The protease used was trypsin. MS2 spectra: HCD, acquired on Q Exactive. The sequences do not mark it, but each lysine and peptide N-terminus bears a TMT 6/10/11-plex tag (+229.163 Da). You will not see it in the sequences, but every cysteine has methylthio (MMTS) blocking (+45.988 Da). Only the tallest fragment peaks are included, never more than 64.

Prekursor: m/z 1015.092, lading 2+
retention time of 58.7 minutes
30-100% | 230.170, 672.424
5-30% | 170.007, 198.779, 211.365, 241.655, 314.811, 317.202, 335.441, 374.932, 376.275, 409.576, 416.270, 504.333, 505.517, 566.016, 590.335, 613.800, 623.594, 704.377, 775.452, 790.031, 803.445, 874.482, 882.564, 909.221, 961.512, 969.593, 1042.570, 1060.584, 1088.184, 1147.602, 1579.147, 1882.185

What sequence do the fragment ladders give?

Precursor m/z 1015.092, charge 2+, neutral mass 2028.169 Da.

y fragments, read from the C-terminus, starting with one water and one proton (19.018):
y1 376.275: +357.257 = K(+229.16)
y 504.333: +128.058 = tentatively Q, or A + G, order unknown
y 672.424: +168.091 = tentatively A + P, order unknown
y 882.564: +210.140 = tentatively L/I + P, order unknown
y 969.593: +87.029 = S
Remaining mass between the last y ion and MH+: 1059.58 = unidentified residues

b ions, from the N-terminus, starting at a proton (1.007):
b1 317.202: +316.195 = S with the terminal +229.16
b2 416.270: +99.068 = V
b4 590.335: +174.065 = maybe S + S
b5 704.377: +114.042 = N
b6 803.445: +99.068 = V
b7 874.482: +71.037 = A
b8 961.512: +87.030 = S
b9 1060.584: +99.072 = V

Result: SV(174.065 Da)NVASVS(210.140 Da)(168.091 Da)(128.058 Da)K, incomplete where a mass is shown.

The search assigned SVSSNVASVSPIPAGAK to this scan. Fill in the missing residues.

Gap 174.065 -> SS (174.064)
Gap 210.140 -> PI (210.137)
Gap 168.091 -> PA (168.090)
Gap 128.058 -> GA (128.059)
Whole peptide: calculated 2028.162 Da, measured 2028.169.

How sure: high, 99%
Peak labels: 672.424: y5, 230.170: tag ion, 704.377: b5, 803.445: b6, 317.202: b1, 874.482: b7, 961.512: b8, 504.333: y3, 882.564: y7, 376.275: y1, 969.593: y8, 416.270: b2, 1042.570: b9-H2O, 1060.584: b9, 775.452: a6, 590.335: b4